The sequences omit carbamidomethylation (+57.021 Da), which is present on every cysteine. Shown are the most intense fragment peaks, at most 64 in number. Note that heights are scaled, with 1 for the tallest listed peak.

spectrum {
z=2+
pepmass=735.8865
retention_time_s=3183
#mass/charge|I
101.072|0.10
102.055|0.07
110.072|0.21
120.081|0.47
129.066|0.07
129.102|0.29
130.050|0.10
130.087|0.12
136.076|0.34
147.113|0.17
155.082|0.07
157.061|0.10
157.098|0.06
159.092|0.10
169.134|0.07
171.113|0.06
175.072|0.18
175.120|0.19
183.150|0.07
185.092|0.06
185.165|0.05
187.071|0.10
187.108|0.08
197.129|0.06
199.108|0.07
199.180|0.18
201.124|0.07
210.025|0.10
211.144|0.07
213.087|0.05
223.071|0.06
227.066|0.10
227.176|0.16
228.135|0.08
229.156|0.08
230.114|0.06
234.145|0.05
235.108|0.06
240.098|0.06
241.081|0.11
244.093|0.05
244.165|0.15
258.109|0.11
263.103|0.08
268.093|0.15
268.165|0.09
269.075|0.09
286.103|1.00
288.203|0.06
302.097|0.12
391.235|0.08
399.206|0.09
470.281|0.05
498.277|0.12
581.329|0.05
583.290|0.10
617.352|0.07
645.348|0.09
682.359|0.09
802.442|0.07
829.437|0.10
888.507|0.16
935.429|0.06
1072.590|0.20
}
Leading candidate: (ac)-DQIPSPGLMVFPK, probability 99%
Mods: acetylation on the N-terminus
Monoisotopic mass: 1469.7588 Da
Mass error: -0.3 ppm
Protein: Sodium/potassium-transporting ATPase subunit beta-3 (ATP1B3, P54709)
Peaks accounted for: immonium Q at 101.07, immonium F at 120.08, y1-18 at 129.10, a1 at 130.05, y1-17 at 130.09, y1 at 147.11, y2 at 244.17, a2 at 258.11, b2-18 at 268.09, PGL internal at 268.17, b2-17 at 269.08, b2 at 286.10, y3 at 391.24, PGLM internal at 399.21, PGLMV internal at 498.28, PSPGLM internal at 583.29, PGLMVF internal at 645.35, y8 at 888.51, y10 at 1072.59

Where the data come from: Material from Homo sapiens was analysed. The sample: material: ejaculated spermatozoa. The proteins underwent trypsin digestion. Fragmented using HCD.